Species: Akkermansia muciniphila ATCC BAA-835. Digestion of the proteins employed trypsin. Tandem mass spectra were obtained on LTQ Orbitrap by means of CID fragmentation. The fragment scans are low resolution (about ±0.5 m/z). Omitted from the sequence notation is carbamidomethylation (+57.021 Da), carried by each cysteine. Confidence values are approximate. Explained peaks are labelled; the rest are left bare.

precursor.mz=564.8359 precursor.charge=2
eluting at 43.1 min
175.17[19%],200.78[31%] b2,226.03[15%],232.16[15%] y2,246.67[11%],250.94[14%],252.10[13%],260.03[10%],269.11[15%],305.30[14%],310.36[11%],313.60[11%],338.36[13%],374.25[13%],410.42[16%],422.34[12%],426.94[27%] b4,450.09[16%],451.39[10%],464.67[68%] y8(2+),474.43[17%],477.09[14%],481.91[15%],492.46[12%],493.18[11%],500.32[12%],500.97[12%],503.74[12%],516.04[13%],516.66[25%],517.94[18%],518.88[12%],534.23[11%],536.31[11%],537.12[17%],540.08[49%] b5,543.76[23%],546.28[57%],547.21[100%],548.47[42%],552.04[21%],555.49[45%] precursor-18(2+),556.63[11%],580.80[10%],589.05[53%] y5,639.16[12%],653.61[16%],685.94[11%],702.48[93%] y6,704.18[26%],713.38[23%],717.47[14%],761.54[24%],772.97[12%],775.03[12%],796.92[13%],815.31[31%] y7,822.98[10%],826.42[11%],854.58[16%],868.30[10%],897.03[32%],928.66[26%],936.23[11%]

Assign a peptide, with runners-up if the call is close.
#1 SLIILDEIGR (99%)

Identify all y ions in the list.
y2, y5, y6, y7 and y8.

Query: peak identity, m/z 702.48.
The signal at m/z 702.48 corresponds to y6, namely the last 6 residues (LDEIGR), charge 1+.

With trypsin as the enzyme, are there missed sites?
None present.